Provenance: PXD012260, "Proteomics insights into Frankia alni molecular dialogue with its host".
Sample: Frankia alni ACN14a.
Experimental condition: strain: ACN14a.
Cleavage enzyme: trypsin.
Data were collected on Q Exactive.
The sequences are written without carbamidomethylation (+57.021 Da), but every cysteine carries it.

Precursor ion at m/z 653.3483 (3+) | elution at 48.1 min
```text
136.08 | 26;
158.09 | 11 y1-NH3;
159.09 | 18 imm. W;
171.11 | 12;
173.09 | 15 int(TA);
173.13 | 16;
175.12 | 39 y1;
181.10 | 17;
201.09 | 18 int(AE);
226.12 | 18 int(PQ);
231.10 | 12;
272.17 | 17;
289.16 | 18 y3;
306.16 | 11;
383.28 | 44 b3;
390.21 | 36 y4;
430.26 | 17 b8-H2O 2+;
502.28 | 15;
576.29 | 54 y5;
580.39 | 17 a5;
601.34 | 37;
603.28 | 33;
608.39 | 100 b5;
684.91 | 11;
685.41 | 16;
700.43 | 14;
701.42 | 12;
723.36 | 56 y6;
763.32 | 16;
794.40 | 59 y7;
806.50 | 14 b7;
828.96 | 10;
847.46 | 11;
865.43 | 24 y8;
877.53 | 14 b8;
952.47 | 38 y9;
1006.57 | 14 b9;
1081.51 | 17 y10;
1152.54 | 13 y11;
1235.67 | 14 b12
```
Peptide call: RLLPQPTAESAAFWTGGR, near certain
Modified residues: none
Molecular formula: C88H136N26O25
Calculated mass: 1957.0170 Da
Bond coverage: 12 of 17
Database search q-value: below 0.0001
Protein match: DUF35 domain-containing protein (FRAAL3492, Q0RK24)
Taxon: Frankia alni